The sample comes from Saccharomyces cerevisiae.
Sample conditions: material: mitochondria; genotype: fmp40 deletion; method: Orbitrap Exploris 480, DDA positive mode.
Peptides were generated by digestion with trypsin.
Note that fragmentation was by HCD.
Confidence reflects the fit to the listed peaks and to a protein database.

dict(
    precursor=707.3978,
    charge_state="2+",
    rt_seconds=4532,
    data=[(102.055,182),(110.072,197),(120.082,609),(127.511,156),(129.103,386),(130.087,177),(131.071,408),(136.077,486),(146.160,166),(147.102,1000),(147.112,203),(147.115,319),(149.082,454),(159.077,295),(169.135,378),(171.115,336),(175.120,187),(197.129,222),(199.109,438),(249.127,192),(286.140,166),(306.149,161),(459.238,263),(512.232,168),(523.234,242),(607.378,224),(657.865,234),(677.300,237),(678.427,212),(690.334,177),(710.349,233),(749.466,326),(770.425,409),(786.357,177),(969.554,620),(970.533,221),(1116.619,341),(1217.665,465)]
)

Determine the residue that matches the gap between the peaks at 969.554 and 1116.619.
The residue mass of phenylalanine (F) is 147.068, which matches the gap of 147.065.

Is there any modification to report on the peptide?
No reportable modification.

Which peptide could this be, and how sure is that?
1) VPTFGYAAYALLK (99%)

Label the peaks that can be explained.
- immonium F, 120.08
- y1-H2O, 129.10
- y1-NH3, 130.09
- immonium Y, 136.08
- y1, 147.11
- a2, 169.14
- b2, 197.13
- TFG internal, 306.15
- y5, 607.38
- y12++, 657.87
- y6, 678.43
- y7, 749.47
- y9, 969.55
- y10, 1116.62
- y11, 1217.67

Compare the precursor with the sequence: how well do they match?
The expected m/z is 707.3925, making the error +7.5 ppm.

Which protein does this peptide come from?
Mitochondrial intermediate peptidase (OCT1, P35999), residues 277 to 289.